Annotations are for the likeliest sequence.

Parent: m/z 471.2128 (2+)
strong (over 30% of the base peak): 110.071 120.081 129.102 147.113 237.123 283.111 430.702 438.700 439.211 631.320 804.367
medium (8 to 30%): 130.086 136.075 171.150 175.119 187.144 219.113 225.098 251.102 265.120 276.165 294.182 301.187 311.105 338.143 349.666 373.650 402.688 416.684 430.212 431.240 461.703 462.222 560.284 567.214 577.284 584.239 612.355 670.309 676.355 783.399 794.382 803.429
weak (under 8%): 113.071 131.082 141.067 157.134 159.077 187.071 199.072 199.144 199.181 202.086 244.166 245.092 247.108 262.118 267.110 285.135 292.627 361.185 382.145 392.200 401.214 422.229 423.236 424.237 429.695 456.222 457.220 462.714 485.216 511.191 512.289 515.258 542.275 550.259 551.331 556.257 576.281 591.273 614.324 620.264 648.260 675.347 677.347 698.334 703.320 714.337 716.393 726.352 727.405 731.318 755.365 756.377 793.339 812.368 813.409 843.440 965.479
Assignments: imm(H) 110.071, imm(F) 120.081, y1-H2O 129.102, y1-NH3 130.086, imm(Y) 136.075, y1 147.113, b2-CH4SO 247.108, a2 283.111, y2 294.182, b2 311.105, internal AEH 338.143, b3 382.145, y3 431.240, p-CH4SO++ 439.211, internal AEHF 485.216, b4 511.191, y4-H2O 542.275, y4 560.284, y5 631.320, b6-CH4SO 731.318, y6 794.382
Putative IDs:
* M(ox)YAEHFK (confidence 0.99)
Modified residues: oxidation on M1
Calculated monoisotopic mass: 940.4113 Da
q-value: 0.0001
Order not shown by the fragments: none

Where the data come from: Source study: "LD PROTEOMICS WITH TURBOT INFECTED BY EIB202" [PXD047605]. The biological source of the sample is Scophthalmus maximus. Sample details: material: liver lipid droplets; time: 48 hours post-injection; treatment: PBS injection (control). The proteins underwent trypsin digestion. Fragmentation was carried out by HCD, with Q Exactive HF as the instrument.